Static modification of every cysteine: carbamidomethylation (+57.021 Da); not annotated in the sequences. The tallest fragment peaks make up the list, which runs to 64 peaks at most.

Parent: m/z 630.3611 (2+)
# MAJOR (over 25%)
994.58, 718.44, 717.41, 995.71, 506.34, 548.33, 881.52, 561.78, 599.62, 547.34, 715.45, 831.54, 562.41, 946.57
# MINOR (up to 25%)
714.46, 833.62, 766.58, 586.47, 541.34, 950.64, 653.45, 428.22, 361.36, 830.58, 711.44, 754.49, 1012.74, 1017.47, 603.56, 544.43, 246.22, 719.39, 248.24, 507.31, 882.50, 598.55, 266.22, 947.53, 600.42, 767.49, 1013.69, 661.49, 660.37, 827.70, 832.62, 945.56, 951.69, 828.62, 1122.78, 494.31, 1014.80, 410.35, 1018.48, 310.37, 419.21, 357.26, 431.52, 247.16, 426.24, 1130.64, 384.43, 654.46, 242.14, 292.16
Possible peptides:
1) HKLDIFPVYK: very strong, 99%
PTMs: none; Formula: C62H94N14O14; Calculated mass: 1258.7074 Da; Cleavages seen: 8 of 9; Observed mass: 1258.708 Da; Order not shown by the fragments: Y9-K10
Annotation: {"994.58": "y8", "995.71": "y8 13C", "506.34": "y4", "881.52": "y7", "561.78": "y9++", "766.58": "y6", "950.64": "b8", "653.45": "y5", "361.36": "b3-H2O", "754.49": "b6", "248.24": "b2-H2O", "507.31": "y4 13C", "882.50": "y7 13C", "266.22": "b2", "767.49": "y6 13C", "951.69": "b8 13C", "1122.78": "y9", "494.31": "b4", "310.37": "y2", "426.24": "b7++", "654.46": "y5 13C", "292.16": "y2-H2O"}

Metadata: The digesting enzyme was trypsin. Spectra from LTQ Orbitrap Velos. Fragment tolerance: 0.5 m/z.